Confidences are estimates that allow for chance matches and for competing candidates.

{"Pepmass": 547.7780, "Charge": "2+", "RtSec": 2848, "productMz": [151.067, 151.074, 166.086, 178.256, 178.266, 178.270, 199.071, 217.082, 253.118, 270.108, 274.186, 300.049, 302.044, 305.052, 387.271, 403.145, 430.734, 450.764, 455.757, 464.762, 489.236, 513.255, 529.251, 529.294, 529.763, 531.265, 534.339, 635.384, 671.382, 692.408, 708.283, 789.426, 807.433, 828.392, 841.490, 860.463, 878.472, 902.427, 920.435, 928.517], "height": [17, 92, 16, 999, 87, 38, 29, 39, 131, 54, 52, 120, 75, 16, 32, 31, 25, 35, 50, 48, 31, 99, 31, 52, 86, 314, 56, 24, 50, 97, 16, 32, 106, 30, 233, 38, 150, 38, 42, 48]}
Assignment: DTADGTFLVR, 99%
Modified residues: none
Monoisotopic mass: 1093.5404 Da
Error: +1.0 ppm
Share of listed intensity explained: 24%
Backbone bonds with an ion: 8 of 9
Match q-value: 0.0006
Protein match: Phosphatidylinositol 3-kinase regulatory subunit alpha (PIK3R1, P27986)
Protein positions: 349-358
Order taken from the database: D1-T2
Annotation: 199.071 b(2)-H2O; 217.082 b(2); 270.108 b(3)-H2O; 274.186 y(2); 387.271 y(3); 403.145 b(4); 430.734 y(8)-H2O++; 534.339 y(4); 635.384 y(5); 692.408 y(6); 708.283 b(7); 789.426 y(7)-H2O; 807.433 y(7); 860.463 y(8)-H2O; 878.472 y(8); 902.427 b(9)-H2O; 920.435 b(9)

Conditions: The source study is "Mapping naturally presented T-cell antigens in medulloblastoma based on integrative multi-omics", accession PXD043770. The sample material stems from Homo sapiens. Sample conditions: material: brain tumor tissue; clinical group: medulloblastoma; extract: HLA class I immunoprecipitation (W6/32). The peptides were analyzed without enzymatic digestion. Spectra were acquired by CID fragmentation; the instrument was Orbitrap Fusion Lumos.